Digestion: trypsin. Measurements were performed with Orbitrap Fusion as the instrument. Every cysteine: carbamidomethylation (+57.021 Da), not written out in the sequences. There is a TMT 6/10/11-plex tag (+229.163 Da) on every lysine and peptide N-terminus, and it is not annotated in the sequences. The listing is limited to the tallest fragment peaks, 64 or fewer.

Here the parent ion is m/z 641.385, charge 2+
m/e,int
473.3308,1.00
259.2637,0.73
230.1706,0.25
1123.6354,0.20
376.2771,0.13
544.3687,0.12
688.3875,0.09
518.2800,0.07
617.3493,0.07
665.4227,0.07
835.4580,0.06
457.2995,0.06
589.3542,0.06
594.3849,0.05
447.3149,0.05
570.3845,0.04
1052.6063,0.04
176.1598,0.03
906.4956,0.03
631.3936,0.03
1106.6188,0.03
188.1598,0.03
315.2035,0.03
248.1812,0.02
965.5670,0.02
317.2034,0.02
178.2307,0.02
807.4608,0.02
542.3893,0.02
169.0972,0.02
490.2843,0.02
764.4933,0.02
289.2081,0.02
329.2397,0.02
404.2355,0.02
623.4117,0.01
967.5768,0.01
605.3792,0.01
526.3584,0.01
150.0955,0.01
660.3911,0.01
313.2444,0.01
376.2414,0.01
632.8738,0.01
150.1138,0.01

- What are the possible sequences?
  SSNVAFAK
ID confidence: 0.99
Could also be: none

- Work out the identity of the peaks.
  376.2771 [y1], 447.3149 [y2], 594.3849 [y3], 665.4227 [y4], 764.4933 [y5], 965.5670 [y7], 317.2034 [b1], 404.2355 [b2], 518.2800 [b3], 617.3493 [b4], 688.3875 [b5], 835.4580 [b6], 906.4956 [b7], 289.2081 [a1], 376.2414 [a2], 490.2843 [a3], 589.3542 [a4], 660.3911 [a5], 807.4608 [a6], 632.8738 [parent-NH3 2+], 230.1706 [tag ion]

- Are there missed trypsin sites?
  Count: 0.

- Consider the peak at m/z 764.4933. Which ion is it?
  m/z 764.4933: y5, the last 5 residues (VAFAK), charge 1+.

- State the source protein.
  Penicillin-binding protein 2B (pbpB, Q07868), residues 364 to 371; it is shared, with other genes numbering 1.

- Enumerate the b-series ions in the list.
  b1, b2, b3, b4, b5, b6 and b7.